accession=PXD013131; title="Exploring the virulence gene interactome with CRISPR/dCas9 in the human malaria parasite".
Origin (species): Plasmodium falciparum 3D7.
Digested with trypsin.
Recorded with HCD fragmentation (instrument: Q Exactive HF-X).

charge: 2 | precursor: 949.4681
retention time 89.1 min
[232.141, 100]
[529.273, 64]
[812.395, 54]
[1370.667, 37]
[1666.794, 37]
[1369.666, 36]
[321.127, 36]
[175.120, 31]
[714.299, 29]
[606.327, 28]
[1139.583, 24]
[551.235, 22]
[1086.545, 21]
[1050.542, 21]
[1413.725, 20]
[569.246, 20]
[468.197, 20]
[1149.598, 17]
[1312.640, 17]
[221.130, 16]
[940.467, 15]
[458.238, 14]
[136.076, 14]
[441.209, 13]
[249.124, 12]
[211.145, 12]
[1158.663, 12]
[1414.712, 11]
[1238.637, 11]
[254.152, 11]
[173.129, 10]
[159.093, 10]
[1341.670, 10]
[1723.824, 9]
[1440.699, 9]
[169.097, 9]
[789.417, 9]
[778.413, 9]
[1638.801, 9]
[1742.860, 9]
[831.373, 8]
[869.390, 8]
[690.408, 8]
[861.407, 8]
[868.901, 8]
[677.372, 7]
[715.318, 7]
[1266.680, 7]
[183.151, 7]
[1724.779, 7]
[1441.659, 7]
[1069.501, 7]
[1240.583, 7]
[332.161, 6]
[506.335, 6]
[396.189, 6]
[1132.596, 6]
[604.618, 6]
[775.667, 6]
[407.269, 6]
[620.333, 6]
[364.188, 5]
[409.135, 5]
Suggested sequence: [Acetyl]-MFFTYVVRPGEAPEGR
Certainty: almost certain
Mods: acetylation on the N-terminus; Molecular formula: C87H128N22O24S; Explained intensity: 70%; Backbone bonds with an ion: 9 of 15; Source protein: Glideosome associated protein with multiple membrane spans 1 (PF3D7_1323700, Q8IE80); Protein's organism: Plasmodium falciparum; Measured neutral mass: 1896.922 Da; Stretches of unproven order: M1-F2, Y5-V6, V7-R8, P9-E11, P13-E14
Matched peaks: 136.076 -> imm Y | 169.097 -> int. AP | 175.120 -> y1 | 221.130 -> int. FT-CO | 232.141 -> y2 | 249.124 -> int. FT | 321.127 -> b2 | 364.188 -> int. TYV | 441.209 -> y4-NH3 | 458.238 -> y4 | 468.197 -> b3 | 529.273 -> y5 | 551.235 -> b4-H2O | 569.246 -> b4 | 714.299 -> b5-H2O | 789.417 -> y14^2+ | 812.395 -> y8 | 831.373 -> b6 | 940.467 -> parent-H2O^2+ | 1050.542 -> y10-NH3 | 1086.545 -> b8 | 1149.598 -> y11-NH3 | 1341.670 -> a11 | 1369.666 -> b11 | 1370.667 -> b11 isotope | 1413.725 -> y13-NH3 | 1440.699 -> b12 | 1638.801 -> a14 | 1666.794 -> b14 | 1723.824 -> b15